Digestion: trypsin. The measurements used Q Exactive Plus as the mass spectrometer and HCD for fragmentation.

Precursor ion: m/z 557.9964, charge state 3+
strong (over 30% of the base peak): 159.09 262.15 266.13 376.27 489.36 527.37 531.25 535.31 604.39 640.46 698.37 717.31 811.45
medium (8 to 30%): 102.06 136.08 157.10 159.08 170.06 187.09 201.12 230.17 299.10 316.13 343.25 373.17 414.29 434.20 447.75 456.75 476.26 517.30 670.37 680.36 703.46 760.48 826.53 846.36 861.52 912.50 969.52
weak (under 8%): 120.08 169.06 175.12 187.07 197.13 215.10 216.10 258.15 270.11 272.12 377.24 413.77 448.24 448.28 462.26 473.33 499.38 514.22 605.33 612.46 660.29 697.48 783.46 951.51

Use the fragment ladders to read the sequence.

Precursor neutral mass is 1670.967 Da (m/z 557.9964, charge state 3+).

y ions: C-terminus first, starting mass water plus a proton (19.018):
y1 376.27: +357.25 = K(+229.16)
y2 489.36: +113.09 = L/I
y3 604.39: +115.03 = D
y4 703.46: +99.07 = V
y5 760.48: +57.02 = G
y6 861.52: +101.04 = T
Taking the last y ion from MH+ leaves 810.45 = an unassigned stretch

b series, N-terminal residue first, counted from a proton (1.007):
b1 377.24: +376.23 = F with the terminal +229.16
b2 448.28: +71.04 = A
b3 535.31: +87.03 = S
b4 698.37: +163.06 = Y
b5 811.45: +113.08 = L/I
b6 912.50: +101.05 = T
b7 969.52: +57.02 = G

We match the spectrum to [+229.1629]-FASYITGVDIK[+229.1629], calculated mass 1670.965 Da. The masses do not tell L from I, so that choice is not read from the ladders.

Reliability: very high, 99%
Peak identities:
120.08  imm(F)
136.08  imm(Y)
230.17  intact tag
258.15  TGV internal
272.12  GVD internal
373.17  TGVD internal
376.27  y1
377.24  b1
448.28  b2
489.36  y2
517.30  b3-H2O
535.31  b3
604.39  y3
670.37  a4
680.36  b4-H2O
698.37  b4
703.46  y4
760.48  y5
783.46  a5
811.45  b5
861.52  y6
912.50  b6
951.51  b7-H2O
969.52  b7